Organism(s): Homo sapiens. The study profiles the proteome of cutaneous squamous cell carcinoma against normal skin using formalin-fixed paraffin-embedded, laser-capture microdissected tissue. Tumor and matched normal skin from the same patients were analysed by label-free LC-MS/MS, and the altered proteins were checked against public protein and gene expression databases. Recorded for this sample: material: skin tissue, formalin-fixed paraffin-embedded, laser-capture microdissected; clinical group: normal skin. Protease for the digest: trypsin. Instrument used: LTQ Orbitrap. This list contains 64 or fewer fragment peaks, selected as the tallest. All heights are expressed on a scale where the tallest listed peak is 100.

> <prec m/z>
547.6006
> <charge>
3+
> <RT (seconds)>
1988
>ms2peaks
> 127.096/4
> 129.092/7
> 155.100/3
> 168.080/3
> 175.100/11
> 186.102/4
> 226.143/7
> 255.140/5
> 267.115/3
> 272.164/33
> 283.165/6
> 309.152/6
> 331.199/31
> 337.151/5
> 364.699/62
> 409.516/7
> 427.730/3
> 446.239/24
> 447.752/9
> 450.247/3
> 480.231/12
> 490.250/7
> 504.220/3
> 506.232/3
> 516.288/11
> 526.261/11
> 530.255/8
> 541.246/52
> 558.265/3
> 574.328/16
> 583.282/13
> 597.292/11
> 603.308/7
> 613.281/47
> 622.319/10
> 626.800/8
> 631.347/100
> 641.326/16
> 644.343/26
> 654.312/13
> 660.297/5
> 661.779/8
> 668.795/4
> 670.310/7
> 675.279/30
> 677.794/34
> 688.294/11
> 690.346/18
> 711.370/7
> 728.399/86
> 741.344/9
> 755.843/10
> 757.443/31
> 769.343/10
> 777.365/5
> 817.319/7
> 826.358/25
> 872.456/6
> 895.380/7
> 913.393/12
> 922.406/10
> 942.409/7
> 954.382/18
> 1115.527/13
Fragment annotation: 364.699 -> y(7)++, 427.730 -> y(9)-H2O++, 446.239 -> y(4), 490.250 -> y(16)+++, 526.261 -> b(6), 558.265 -> y(12)++, 574.328 -> y(5), 583.282 -> b(7), 622.319 -> y(13)++, 631.347 -> y(6), 654.312 -> b(8), 690.346 -> y(15)-H2O++, 711.370 -> y(7)-NH3, 728.399 -> y(7), 741.344 -> a(9), 769.343 -> b(9), 826.358 -> b(10), 872.456 -> y(9), 895.380 -> b(11)-H2O, 913.393 -> b(11), 1115.527 -> y(12)
Possible sequences:
1) GDAGPKGADGSPGKDGVR, probability 99%
Mods: none
Error: -7.0 ppm
Intensity explained: 46%
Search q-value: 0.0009
Residues the ladder does not order: G1-D2, A3-P5, D15-R18